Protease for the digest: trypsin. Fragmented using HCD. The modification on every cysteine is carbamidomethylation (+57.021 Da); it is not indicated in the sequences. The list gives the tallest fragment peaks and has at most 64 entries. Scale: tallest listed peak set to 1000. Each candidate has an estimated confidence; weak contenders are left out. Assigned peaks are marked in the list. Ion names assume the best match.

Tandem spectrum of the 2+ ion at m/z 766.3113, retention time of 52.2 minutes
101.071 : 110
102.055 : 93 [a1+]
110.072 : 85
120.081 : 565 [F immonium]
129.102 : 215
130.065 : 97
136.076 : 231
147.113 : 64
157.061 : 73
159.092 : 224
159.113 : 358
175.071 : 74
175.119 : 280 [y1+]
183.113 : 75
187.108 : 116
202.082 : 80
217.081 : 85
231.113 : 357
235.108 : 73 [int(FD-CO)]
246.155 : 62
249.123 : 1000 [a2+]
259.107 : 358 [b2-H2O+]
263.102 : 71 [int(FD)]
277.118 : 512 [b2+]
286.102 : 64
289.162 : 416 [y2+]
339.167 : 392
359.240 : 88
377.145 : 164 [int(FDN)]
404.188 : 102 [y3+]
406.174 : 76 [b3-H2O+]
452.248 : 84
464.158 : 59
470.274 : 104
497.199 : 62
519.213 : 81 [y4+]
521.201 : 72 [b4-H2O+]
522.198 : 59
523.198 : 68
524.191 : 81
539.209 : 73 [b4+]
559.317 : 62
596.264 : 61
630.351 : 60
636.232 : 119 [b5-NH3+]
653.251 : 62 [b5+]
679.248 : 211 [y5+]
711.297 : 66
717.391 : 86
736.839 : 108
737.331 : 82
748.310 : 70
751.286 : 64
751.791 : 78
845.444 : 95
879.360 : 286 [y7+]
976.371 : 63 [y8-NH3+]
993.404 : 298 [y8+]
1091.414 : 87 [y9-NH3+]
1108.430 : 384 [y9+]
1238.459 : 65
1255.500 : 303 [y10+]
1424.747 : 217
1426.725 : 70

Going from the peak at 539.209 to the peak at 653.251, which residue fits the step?
The separation is 114.042, consistent with asparagine (N) at residue mass 114.043.

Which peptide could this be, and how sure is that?
(ac)-SFFDNISCDDNR [99%]

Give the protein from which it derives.
Protein LSM14 homolog A (LSM14A, Q8ND56), residues 368 to 379.

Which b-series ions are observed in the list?
b2, b4 and b5.

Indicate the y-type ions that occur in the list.
y1, y2, y3, y4, y5, y7, y8, y9 and y10.